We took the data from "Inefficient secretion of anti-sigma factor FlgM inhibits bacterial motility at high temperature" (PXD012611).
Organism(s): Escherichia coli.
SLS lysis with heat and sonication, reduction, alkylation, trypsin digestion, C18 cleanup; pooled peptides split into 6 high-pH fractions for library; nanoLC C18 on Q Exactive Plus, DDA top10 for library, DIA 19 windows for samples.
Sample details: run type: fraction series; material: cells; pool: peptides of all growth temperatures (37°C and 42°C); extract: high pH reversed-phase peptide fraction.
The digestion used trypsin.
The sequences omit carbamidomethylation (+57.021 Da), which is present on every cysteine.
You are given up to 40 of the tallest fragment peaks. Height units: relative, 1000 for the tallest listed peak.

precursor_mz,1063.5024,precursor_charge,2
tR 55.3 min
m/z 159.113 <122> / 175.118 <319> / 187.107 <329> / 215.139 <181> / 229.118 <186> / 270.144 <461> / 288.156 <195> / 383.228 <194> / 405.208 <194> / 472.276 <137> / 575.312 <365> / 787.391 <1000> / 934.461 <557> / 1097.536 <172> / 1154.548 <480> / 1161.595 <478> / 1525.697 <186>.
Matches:
  SVTLAENEQGYFPDAVTER - near certain, 99%
Molecular formula: C92H140N24O34; Calculated monoisotopic mass: 2124.9964 Da; Mass error: -2.9 ppm; Cleavages seen: 11 of 18; Observed mass: 2124.990 Da
Explained peaks: 175.12 is y1, 405.21 is y3, 575.31 is y5, 787.39 is y7, 934.46 is y8, 1097.54 is y9, 1154.55 is y10, 1525.70 is y13, 187.11 is b2, 288.16 is b3, 472.28 is b5, 270.14 is b3-H2O, 383.23 is b4-H2O, 159.11 is a2, 215.14 is TL internal